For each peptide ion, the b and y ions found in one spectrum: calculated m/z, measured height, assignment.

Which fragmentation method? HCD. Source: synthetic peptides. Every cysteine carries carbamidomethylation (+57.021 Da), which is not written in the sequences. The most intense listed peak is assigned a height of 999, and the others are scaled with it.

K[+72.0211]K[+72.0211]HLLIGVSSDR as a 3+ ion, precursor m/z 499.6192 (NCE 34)
175.1190	243	y1
201.1234	14	b2^2
269.6528	38	b3^2
290.1459	25	y2
326.1949	94	b4^2
377.1779	84	y3
382.7369	62	b5^2
401.2395	82	b2
464.2100	546	y4
467.7896	15	b7^2
517.3239	30	b8^2
538.2984	540	b3
563.2784	135	y5
620.2998	999	y6
651.3824	457	b4
733.3839	306	y7
764.4665	352	b5
846.4680	38	y8
877.5505	19	b6
934.5720	87	b7

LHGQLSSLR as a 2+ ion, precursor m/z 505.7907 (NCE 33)
175.1190	58	y1
251.1503	413	b2
288.2030	7	y2
308.1717	52	b3
375.2350	15	y3
436.2303	28	b4
449.2487	605	y8^2
462.2671	56	y4
549.3143	8	b5
575.3511	83	y5
703.4097	102	y6
723.3784	4	b7
760.4312	999	y7
897.4901	27	y8

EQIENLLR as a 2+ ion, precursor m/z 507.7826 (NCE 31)
175.1190	354	y1
258.1085	278	b2
288.2030	249	y2
322.6899	2	y5^2
371.1925	19	b3
379.2320	55	y6^2
401.2871	179	y3
443.2613	5	y7^2
500.2351	4	b4
515.3300	561	y4
644.3726	999	y5
727.3621	16	b6
757.4567	822	y6
885.5153	15	y7

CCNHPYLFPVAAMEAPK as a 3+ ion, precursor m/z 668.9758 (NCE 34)
147.1128	226	y1
244.1656	678	y2
315.2027	214	y3
321.0686	85	b2
335.1152	44	b5^2
416.6469	300	b6^2
435.1115	90	b3
444.2453	170	y4
457.2442	284	y9^2
473.1889	170	b7^2
546.7231	39	b8^2
572.1704	508	b4
575.2858	136	y5
595.2495	58	b9^2
646.3229	285	y6
680.3022	60	b11^2
717.3600	999	y7
816.4284	404	y8
832.2865	486	b6
881.3809	51	b15^2
913.4811	731	y9
945.3705	761	b7
1060.5496	42	y10
1092.4390	622	b8

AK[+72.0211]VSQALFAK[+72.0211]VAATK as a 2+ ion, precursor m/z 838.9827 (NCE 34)
147.1128	113	y1
248.1605	169	y2
272.1605	999	b2
319.1976	76	y3
371.2289	284	b3
390.2347	162	y4
454.2660	15	y8^2
458.2609	44	b4
489.3031	151	y5
586.3195	25	b5
657.3566	47	b6
689.4192	140	y6
703.4061	21	y13^2
760.4564	179	y7
907.5247	236	y8
917.5091	55	b8
988.5462	46	b9
1020.6088	223	y9
1091.6459	211	y10
1219.7045	67	y11
1306.7366	370	y12
1405.8049	197	y13

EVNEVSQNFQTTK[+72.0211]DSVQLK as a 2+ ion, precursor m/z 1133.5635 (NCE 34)
147.1128	195	y1
229.1183	219	b2
260.1969	238	y2
343.1612	999	b3
388.2554	362	y3
472.2038	769	b4
487.3239	181	y4
571.2722	109	b5
574.3559	706	y5
658.3043	63	b6
689.3828	421	y6
789.3757	148	b13^2
889.4989	368	y7
990.5466	381	y8
1047.4741	73	b9
1091.5942	711	y9
1219.6528	386	y10
1366.7213	372	y11
1480.7642	389	y12
1608.8228	101	y13
1695.8549	621	y14
1794.9232	97	y15

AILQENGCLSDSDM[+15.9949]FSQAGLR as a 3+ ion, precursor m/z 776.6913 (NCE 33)
175.1190	282	y1
185.1284	446	b2
288.2030	70	y2
298.2125	150	b3
345.2245	334	y3
416.2616	383	y4
426.2711	74	b4
463.2317	37	y8^2
520.7451	14	y9^2
544.3202	327	y5
555.3137	85	b5
631.3522	999	y6
669.3566	27	b6
726.3781	73	b7
778.4206	663	y7
925.4560	192	y8
1040.4829	130	y9
1127.5150	141	y10
1242.5419	145	y11
1329.5740	208	y12
1442.6581	36	y13

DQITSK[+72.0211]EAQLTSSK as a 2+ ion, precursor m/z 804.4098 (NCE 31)
147.1128	39	y1
234.1448	43	y2
244.0928	999	b2
321.1768	117	y3
357.1768	161	b3
422.2245	146	y4
458.2245	77	b4
473.2298	1	b8^2
532.2852	8	y9^2
535.3086	95	y5
545.2566	16	b5
575.8011	14	y10^2
626.3250	11	y11^2
644.3250	2	b11^2
663.3672	81	y6
682.8670	21	y12^2
734.4043	156	y7
745.3727	6	b6
746.8963	2	y13^2
863.4469	192	y8
874.4153	6	b7
945.4524	8	b8
1063.5630	109	y9
1073.5110	4	b9
1150.5950	268	y10
1186.5950	4	b10
1251.6427	346	y11
1364.7268	67	y12

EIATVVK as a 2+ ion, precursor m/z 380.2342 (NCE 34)
147.1128	892	y1
223.6523	18	y4^2
243.1339	60	b2
246.1812	999	y2
314.1711	10	b3
345.2496	367	y3
446.2973	491	y4
517.3344	805	y5
630.4185	16	y6

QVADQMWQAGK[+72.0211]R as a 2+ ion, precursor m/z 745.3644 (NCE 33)
175.1190	615	y1
228.1343	319	b2
299.1714	999	b3
409.2194	232	y6^2
414.1983	112	b4
432.2565	239	y3
503.2936	369	y4
631.3522	242	y5
817.4315	644	y6
948.4720	367	y7
1076.5305	309	y8
1191.5575	245	y9
1262.5946	735	y10

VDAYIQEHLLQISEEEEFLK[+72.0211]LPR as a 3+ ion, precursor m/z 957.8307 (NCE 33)
175.1190	969	y1
215.1026	371	b2
272.1717	999	y2
286.1397	460	b3
385.2558	861	y3
449.2031	145	b4
585.3719	675	y4
655.8406	167	b11^2
698.4559	414	y5
845.4384	146	y13^2
845.5244	848	y6
956.4472	228	b8
974.5670	737	y7
1069.5312	379	b9
1103.6095	590	y8
1182.6154	555	b10
1232.6521	528	y9
1310.6740	549	b11
1361.6947	226	y10
1423.7579	341	b12
1448.7268	506	y11